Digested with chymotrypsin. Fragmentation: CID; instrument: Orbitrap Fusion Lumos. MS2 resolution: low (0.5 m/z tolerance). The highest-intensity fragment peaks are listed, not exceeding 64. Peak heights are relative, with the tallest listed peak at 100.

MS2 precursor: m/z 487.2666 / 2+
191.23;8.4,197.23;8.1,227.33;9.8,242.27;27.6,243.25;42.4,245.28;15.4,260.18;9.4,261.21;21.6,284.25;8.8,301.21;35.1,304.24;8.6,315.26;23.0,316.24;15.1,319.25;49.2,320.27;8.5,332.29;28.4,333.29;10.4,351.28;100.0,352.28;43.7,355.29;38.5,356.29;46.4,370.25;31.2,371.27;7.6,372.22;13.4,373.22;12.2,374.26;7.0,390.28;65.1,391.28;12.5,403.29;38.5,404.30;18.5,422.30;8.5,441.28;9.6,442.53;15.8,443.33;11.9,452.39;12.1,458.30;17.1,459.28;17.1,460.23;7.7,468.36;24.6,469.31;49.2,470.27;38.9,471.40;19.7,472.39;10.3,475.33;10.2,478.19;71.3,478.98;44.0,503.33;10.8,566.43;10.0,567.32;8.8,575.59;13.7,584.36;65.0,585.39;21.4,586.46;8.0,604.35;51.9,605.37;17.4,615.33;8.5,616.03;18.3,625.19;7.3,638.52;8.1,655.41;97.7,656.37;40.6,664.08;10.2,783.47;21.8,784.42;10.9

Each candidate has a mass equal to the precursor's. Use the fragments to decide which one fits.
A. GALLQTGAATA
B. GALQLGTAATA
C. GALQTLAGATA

C, that is, GALQTLAGATA.

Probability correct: 0.99
Peak identities: y(2) at 191.23 | y(4) at 319.25 | y(5) at 390.28 | y(6) at 503.33 | y(7) at 604.35 | b(3) at 242.27 | b(4) at 370.25 | b(6) at 584.36 | b(7) at 655.41 | b(9) at 783.47 | y(5)-H2O at 372.22 | b(6)-H2O at 566.43 | precursor-H2O++ at 478.19 | b(4) 13C at 371.27 | y(5) 13C at 391.28 | b(6) 13C at 585.39 | y(7) 13C at 605.37 | b(7) 13C at 656.37 | b(9) 13C at 784.42